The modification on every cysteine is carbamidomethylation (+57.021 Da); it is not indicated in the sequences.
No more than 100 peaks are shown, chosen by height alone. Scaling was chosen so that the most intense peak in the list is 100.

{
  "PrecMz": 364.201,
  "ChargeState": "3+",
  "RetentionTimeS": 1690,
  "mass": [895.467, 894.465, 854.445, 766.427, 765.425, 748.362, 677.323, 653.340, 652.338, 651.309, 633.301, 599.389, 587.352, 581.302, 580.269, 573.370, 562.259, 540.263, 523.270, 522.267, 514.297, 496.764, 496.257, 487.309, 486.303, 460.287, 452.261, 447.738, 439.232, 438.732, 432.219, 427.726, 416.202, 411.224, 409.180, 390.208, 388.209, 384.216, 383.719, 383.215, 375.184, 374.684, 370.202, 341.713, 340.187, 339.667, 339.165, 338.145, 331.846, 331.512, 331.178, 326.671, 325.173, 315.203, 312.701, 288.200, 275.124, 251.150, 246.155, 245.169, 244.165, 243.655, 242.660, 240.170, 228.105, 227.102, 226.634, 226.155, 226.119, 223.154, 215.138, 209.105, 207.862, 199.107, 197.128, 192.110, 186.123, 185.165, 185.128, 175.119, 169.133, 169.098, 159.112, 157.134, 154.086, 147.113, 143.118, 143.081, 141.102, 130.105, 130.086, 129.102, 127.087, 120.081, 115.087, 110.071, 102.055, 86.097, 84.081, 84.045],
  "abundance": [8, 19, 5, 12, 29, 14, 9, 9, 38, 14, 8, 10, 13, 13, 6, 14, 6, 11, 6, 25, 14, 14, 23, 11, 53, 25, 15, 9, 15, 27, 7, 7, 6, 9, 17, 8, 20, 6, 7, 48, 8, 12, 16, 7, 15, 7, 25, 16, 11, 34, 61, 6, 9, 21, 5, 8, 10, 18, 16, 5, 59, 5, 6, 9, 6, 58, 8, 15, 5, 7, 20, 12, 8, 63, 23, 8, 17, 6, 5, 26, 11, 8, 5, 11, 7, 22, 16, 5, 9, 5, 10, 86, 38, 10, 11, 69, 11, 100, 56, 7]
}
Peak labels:
imm. E-18: 84.05
imm. K-17: 84.08
imm. L/I: 86.10
imm. E: 102.06
imm. H: 110.07
y1-18: 129.10
y1-17: 130.09
y1-18 13C: 130.11
y1: 147.11
a2: 169.13
b2: 197.13
y2-18: 226.16
y4^2: 226.63
y2: 244.17
y2 13C: 245.17
y3: 315.20
y6^2: 326.67
y9^3: 331.18
y9^3 13C: 331.51
y9^3 13C2: 331.85
int(AEH): 338.15
int(PEL): 340.19
y7^2: 383.22
y7^2 13C: 383.72
int(AEHA): 409.18
int(PELA): 411.22
y8-18^2: 438.73
y8-18^2 13C: 439.23
y8^2: 447.74
y4: 452.26
int(PELAE): 540.26
y5: 581.30
y6: 652.34
y6 13C: 653.34
int(PELAEH): 677.32
y7: 765.43
y7 13C: 766.43
y8: 894.47
y8 13C: 895.47
Best match: VPELAEHAPK (confident)
Modifications: none
Elemental formula: C49H79N13O15
Matched intensity: 53%
Cleavages seen: 9 of 9
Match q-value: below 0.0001
Protein match: Maltokinase (RAM_13200, A0A9R0U831)
Position in protein: 290-299
Order not fixed by the main ion series: none

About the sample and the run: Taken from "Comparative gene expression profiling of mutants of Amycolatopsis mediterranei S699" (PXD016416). Derived from Amycolatopsis mediterranei S699. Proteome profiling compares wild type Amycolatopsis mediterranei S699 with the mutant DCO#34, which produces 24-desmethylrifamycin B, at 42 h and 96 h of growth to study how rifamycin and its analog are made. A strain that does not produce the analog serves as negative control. The sample: material: cells. The proteins underwent trypsin digestion. Recorded on Q Exactive.